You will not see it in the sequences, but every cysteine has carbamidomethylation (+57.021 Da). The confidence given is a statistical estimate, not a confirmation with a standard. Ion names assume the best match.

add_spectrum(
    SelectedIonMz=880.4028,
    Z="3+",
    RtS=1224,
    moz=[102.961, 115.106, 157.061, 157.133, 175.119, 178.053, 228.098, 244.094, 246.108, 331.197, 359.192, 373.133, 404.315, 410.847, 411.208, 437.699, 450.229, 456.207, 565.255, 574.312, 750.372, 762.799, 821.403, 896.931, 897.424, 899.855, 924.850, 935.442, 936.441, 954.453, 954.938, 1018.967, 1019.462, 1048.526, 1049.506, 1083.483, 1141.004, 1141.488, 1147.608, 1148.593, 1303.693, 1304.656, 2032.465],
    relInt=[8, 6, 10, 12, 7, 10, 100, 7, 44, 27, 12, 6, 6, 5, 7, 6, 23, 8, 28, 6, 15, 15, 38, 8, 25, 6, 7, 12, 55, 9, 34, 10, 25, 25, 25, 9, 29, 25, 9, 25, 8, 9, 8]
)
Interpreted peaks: 157.06 -> b2-H2O | 175.12 -> y1 | 228.10 -> b3-H2O | 246.11 -> b3 | 331.20 -> a4 | 359.19 -> b4 | 411.21 -> y8^2+ | 450.23 -> y4 | 456.21 -> b5-H2O | 565.26 -> y5 | 574.31 -> y11^2+ | 750.37 -> y7 | 821.40 -> y8 | 896.93 -> y18^2+ | 935.44 -> y9 | 954.45 -> y19^2+ | 1018.97 -> y20^2+ | 1048.53 -> y10 | 1083.48 -> y21^2+ | 1141.00 -> y22^2+ | 1147.61 -> y11 | 1303.69 -> y13
Call: SSAIN[Deamidated]EEDGSSEEGVVINAGKDSTSR - medium, 65%; else SSAINEEDGSSEEGVVIN[Deamidated]AGKDSTSR - very low, 35%
Species: Homo sapiens

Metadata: The biological source of the sample is Homo sapiens. Recorded for this sample: material: ejaculated spermatozoa. Digest: trypsin. Peptides were fragmented with HCD.